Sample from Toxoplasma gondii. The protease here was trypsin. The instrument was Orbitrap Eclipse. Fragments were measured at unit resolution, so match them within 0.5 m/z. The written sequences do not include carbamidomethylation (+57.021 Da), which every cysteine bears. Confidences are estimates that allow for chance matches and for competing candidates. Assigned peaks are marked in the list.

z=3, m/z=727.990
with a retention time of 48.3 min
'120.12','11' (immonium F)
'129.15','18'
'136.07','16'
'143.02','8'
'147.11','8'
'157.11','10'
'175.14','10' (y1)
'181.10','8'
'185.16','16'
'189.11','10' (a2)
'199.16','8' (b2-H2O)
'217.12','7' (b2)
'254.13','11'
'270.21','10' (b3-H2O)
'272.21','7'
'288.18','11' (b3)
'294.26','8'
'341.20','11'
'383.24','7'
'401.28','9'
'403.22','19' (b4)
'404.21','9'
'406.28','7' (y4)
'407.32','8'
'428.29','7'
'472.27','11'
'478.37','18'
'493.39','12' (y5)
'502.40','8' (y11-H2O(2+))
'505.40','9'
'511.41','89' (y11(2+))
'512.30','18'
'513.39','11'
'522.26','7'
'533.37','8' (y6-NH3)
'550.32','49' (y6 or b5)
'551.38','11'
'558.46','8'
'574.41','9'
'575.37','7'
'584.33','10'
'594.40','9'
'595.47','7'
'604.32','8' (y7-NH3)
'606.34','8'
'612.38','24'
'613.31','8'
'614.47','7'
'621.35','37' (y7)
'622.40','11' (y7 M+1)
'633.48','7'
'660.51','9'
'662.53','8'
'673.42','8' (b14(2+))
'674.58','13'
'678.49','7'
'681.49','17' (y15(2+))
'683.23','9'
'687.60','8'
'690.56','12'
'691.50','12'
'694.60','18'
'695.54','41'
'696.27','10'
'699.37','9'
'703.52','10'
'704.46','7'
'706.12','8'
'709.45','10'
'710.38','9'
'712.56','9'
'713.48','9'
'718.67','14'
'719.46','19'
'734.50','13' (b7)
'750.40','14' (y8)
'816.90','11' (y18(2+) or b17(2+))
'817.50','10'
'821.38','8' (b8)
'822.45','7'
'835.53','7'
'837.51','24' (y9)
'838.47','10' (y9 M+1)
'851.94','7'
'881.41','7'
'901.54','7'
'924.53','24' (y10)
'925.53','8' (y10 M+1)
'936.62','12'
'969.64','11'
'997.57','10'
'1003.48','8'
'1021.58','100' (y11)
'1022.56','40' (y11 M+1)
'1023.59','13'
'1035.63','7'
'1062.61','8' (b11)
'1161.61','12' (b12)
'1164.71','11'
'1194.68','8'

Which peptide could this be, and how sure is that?
DTADFPSSPSGVPSSEAGSSGSR [very strong, 99%]